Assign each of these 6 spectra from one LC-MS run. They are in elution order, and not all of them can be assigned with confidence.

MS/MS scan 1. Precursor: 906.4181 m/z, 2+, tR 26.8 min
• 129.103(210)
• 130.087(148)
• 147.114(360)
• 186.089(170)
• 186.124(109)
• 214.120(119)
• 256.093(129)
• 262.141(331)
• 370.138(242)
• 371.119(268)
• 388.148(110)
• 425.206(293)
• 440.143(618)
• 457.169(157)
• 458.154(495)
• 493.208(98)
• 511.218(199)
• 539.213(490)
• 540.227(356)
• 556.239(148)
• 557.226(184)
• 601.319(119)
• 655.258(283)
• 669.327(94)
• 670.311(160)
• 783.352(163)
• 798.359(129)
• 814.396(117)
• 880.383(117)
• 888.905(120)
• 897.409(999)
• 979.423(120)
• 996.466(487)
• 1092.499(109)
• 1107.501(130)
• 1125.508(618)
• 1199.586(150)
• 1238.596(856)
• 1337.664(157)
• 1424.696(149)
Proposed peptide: QGSDSVLEVNKDDYDK
Probability: 99%
Mods: none
Elemental formula: C75H118N20O32
Monoisotopic mass: 1810.8221 Da
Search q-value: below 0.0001
Neutral mass: 1810.822 Da
Explained peaks: {"129.103": "y1-18", "130.087": "y1-17", "147.114": "y1", "186.089": "b2", "186.124": "int VN-28", "214.120": "int VN", "256.093": "b3-17", "262.141": "y2", "370.138": "b4-18", "371.119": "b4-17", "388.148": "b4", "425.206": "y3", "457.169": "b5-18", "458.154": "b5-17", "540.227": "y4", "556.239": "b6-18", "557.226": "b6-17", "655.258": "y5", "669.327": "y11(2+)", "670.311": "b7-17", "783.352": "y6", "798.359": "b8-18", "880.383": "y7-17", "897.409": "y7", "996.466": "y8", "1107.501": "y9-18", "1125.508": "y9", "1238.596": "y10", "1337.664": "y11", "1424.696": "y12"}

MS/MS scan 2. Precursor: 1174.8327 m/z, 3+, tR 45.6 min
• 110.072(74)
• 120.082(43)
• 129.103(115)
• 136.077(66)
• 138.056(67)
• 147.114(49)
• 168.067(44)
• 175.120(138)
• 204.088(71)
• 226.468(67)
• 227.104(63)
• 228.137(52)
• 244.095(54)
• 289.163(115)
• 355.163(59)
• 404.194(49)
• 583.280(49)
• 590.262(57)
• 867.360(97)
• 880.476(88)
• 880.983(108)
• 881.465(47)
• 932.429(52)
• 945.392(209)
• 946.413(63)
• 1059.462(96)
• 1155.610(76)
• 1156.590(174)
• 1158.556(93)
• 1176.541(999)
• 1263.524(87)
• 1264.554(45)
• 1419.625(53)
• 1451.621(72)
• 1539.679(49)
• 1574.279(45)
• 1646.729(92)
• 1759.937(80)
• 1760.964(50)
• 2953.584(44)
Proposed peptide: GAVSMNEDDVREDVEPEQASTGFNPEEADDNR
Probability: 90%
Mods: none
Elemental formula: C141H216N42O62S
Monoisotopic mass: 3521.4761 Da
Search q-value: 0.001
Neutral mass: 3521.476 Da
Explained peaks: {"120.082": "Imm-F", "175.120": "y1", "228.137": "b3", "289.163": "y2", "355.163": "int PEQ", "404.194": "y3", "590.262": "y5", "945.392": "y8", "1059.462": "y9", "1263.524": "y11", "1451.621": "y13", "1646.729": "b15"}

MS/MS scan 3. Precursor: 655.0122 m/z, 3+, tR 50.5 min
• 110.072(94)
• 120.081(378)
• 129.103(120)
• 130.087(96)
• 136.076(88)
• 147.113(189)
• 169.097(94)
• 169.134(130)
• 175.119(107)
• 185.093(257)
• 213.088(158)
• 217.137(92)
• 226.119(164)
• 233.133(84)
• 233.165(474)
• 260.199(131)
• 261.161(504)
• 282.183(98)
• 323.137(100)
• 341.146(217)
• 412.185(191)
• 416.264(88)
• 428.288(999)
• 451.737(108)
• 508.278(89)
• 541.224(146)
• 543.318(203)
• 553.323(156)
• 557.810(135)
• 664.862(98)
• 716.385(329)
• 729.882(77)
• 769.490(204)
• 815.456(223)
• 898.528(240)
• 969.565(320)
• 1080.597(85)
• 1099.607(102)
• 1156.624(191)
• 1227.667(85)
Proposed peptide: IFLMGSSAGGNIVYHAGLR
Probability: 99%
Mods: none
Elemental formula: C88H139N25O24S
Monoisotopic mass: 1962.0146 Da
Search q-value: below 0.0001
Neutral mass: 1962.015 Da
Explained peaks: {"110.072": "Imm-H", "120.081": "Imm-F", "136.076": "Imm-Y", "175.119": "y1", "233.165": "a2", "261.161": "b2", "416.264": "y4", "553.323": "y5", "716.385": "y6", "729.882": "y15(2+)", "815.456": "y7", "1099.607": "y10", "1156.624": "y11", "1227.667": "y12"}

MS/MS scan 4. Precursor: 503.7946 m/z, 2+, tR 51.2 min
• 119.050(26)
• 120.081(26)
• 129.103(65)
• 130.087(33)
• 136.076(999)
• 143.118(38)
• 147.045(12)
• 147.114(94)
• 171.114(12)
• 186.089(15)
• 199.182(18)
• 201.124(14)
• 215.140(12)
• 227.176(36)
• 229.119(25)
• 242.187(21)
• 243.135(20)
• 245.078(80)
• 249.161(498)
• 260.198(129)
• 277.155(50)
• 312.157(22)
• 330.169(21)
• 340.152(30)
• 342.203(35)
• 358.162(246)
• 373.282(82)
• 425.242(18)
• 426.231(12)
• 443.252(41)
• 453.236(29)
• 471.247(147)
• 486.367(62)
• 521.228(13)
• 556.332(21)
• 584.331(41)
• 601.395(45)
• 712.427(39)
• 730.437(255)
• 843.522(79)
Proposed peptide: YIEDILLK
Probability: 85%
Lower-ranked matches: YLEDLLIK (confidence 15%)
Mass alone cannot separate the I and L versions.
Mods: none
Elemental formula: C48H79N9O14
Monoisotopic mass: 1005.5746 Da
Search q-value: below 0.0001
Neutral mass: 1005.575 Da
Explained peaks, assuming the first: {"129.103": "y1-18", "130.087": "y1-17", "136.076": "Imm-Y", "147.114": "y1", "199.182": "int IL-28", "201.124": "int DI-28", "215.140": "int IE-28", "227.176": "int IL", "229.119": "int DI", "242.187": "y2-18", "243.135": "int IE", "245.078": "int ED", "249.161": "a2", "260.198": "y2", "277.155": "b2", "340.152": "int IED-18", "342.203": "int DIL", "358.162": "int IED", "373.282": "y3", "471.247": "int IEDI", "486.367": "y4", "521.228": "b4", "601.395": "y5", "712.427": "y6-18", "730.437": "y6", "843.522": "y7"}

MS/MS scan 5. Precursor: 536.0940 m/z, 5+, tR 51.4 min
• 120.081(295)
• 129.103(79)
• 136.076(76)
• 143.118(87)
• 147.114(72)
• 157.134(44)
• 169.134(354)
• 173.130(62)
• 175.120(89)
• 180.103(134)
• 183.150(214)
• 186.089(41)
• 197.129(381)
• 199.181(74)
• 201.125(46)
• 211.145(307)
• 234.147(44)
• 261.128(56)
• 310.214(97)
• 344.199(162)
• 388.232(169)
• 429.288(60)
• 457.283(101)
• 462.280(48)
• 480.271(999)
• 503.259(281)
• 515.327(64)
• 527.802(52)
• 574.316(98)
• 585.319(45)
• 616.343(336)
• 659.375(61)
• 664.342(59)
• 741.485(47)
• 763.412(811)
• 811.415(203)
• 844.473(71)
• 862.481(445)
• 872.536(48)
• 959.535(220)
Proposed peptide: REWLKPIMFSAGIGQIDHLHLSK
Probability: 45%
Lower-ranked matches: REWLKPIMFSAGIGQIDHLHISK (confidence 45%)
Mass alone cannot separate the I and L versions.
Neutral mass: 2675.434 Da
Explained peaks, assuming the first: {"120.081": "Imm-F", "129.103": "y1-18", "147.114": "y1", "234.147": "y2", "462.280": "b7(2+)", "527.802": "b8(2+)", "574.316": "y10(2+)", "585.319": "b4", "659.375": "y12(2+)"}

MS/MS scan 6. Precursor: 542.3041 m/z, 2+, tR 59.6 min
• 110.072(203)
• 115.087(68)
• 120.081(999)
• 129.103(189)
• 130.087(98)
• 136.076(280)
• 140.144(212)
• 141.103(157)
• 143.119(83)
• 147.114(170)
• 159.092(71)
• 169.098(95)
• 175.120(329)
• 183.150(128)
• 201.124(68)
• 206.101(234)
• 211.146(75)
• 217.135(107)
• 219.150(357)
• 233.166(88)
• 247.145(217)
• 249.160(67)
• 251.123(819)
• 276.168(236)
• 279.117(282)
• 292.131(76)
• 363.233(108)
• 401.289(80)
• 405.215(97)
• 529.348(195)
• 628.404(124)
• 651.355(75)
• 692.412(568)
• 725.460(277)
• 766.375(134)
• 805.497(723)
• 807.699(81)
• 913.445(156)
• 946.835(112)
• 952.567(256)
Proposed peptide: MFLYQILR
Probability: 99%
Mods: none
Elemental formula: C52H82N12O11S
Monoisotopic mass: 1082.5947 Da
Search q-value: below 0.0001
Neutral mass: 1082.594 Da
Explained peaks: {"120.081": "Imm-F", "136.076": "Imm-Y", "175.120": "y1", "251.123": "a2", "279.117": "b2", "292.131": "int YQ", "401.289": "y3", "405.215": "int LYQ", "529.348": "y4", "692.412": "y5", "805.497": "y6", "952.567": "y7"}

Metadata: Protein digestion was performed with trypsin. Note that fragmentation was by HCD.